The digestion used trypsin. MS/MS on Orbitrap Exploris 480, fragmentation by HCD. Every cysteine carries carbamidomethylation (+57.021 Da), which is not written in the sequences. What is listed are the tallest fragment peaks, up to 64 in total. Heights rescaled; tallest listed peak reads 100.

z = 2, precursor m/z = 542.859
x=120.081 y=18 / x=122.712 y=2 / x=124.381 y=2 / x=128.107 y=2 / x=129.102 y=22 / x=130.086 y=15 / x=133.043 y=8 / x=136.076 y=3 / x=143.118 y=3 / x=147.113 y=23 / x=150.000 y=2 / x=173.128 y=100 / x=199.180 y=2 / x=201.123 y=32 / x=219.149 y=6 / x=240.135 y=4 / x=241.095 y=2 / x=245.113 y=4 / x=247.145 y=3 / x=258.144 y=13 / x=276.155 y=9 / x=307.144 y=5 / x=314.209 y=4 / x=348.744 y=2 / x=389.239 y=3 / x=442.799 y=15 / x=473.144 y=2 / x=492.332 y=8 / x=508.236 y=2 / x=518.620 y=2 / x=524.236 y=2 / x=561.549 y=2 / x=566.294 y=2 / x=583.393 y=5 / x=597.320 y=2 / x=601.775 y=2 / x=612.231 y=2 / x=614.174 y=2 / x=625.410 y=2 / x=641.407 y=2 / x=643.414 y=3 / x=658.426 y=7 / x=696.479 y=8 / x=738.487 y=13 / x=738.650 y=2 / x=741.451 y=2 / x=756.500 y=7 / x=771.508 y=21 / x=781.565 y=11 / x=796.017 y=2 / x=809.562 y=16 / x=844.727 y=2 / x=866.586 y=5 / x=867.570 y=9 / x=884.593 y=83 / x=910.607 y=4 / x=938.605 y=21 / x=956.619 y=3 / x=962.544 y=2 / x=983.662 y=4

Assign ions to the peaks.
{"y1": 147.11, "y2": 276.16, "y3": 389.24, "y5": 658.43, "y6": 771.51, "y7": 884.59, "y7²⁺": 442.80, "y8": 983.66, "y8²⁺": 492.33, "b2": 201.12, "b3": 314.21, "b5": 583.39, "b6": 696.48, "b6²⁺": 348.74, "b7": 809.56, "b8": 938.61, "y1-H2O": 129.10, "y1-NH3": 130.09, "y2-H2O": 258.14, "y7-H2O": 866.59, "y7-NH3": 867.57, "a2": 173.13, "a7": 781.57, "a8": 910.61}

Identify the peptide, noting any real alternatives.
TVLLRLIEK
Conf.: 99%